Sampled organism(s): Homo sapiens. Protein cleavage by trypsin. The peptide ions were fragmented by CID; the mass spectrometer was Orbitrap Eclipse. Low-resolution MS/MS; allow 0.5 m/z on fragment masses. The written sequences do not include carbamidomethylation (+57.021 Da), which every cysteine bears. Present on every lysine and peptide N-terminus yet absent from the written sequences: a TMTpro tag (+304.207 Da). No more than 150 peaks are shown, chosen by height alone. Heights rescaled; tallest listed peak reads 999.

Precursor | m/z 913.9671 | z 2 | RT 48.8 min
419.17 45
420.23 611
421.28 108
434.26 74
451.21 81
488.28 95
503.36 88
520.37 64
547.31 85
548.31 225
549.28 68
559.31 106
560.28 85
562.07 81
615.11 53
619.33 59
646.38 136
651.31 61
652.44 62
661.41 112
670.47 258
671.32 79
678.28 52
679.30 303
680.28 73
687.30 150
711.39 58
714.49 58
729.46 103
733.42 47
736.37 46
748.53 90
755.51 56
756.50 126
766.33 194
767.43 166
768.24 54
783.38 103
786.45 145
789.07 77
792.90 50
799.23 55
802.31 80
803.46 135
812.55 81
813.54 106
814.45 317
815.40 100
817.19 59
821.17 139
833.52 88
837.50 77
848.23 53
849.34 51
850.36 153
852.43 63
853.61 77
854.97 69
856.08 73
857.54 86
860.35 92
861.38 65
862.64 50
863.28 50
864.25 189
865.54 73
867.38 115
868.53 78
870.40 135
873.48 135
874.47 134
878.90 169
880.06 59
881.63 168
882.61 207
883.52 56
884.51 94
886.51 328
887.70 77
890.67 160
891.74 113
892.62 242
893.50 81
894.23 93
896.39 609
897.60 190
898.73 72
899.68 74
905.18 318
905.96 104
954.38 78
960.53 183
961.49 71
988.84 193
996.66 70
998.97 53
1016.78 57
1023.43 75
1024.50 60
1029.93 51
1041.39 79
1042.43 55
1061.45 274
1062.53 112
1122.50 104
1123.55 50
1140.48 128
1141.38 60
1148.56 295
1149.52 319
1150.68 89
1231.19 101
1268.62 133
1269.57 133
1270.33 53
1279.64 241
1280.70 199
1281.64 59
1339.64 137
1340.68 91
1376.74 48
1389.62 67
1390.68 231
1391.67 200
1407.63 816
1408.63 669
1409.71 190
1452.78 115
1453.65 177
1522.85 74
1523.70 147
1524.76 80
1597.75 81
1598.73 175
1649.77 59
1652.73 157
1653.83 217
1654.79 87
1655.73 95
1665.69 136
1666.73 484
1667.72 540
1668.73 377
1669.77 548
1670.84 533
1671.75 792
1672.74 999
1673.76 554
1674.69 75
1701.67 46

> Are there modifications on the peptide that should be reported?
No reportable modification.

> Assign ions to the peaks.
488.28 [y4]; 559.31 [y5]; 687.30 [y6]; 786.45 [y7]; 873.48 [y8]; 960.53 [y9]; 1061.45 [y10]; 1148.56 [y11]; 1279.64 [y12]; 1407.63 [y13]; 420.23 [b1]; 548.31 [b2]; 679.30 [b3]; 766.33 [b4]; 867.38 [b5]; 954.38 [b6]; 1041.39 [b7]; 1140.48 [b8]; 1268.62 [b9]; 1339.64 [b10]; 1452.78 [b11]; 1523.70 [b12]; 1652.73 [b13]; 1389.62 [y13-H2O]; 1390.68 [y13-NH3]; 850.36 [b5-NH3]; 1023.43 [b7-H2O]; 1122.50 [b8-H2O]; 520.37 [a2]; 651.31 [a3]; 905.18 [parent-H2O++]; 421.28 [b1 13C]; 549.28 [b2 13C]; 680.28 [b3 13C]; 868.53 [b5 13C]; 961.49 [y9 13C]; 1042.43 [b7 13C]; 1062.53 [y10 13C]; 1141.38 [b8 13C]; 1269.57 [b9 13C]; 1280.70 [y12 13C]; 1340.68 [b10 13C]; 1391.67 [y13-NH3 13C]; 1408.63 [y13 13C]; 1524.76 [b12 13C]

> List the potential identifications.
{"DQMSTSSVQALAER": "near certain, 99%"}

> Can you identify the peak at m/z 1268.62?
You are looking at b9 at m/z 1268.62, which corresponds to the first 9 residues (DQMSTSSVQ), charge 1+.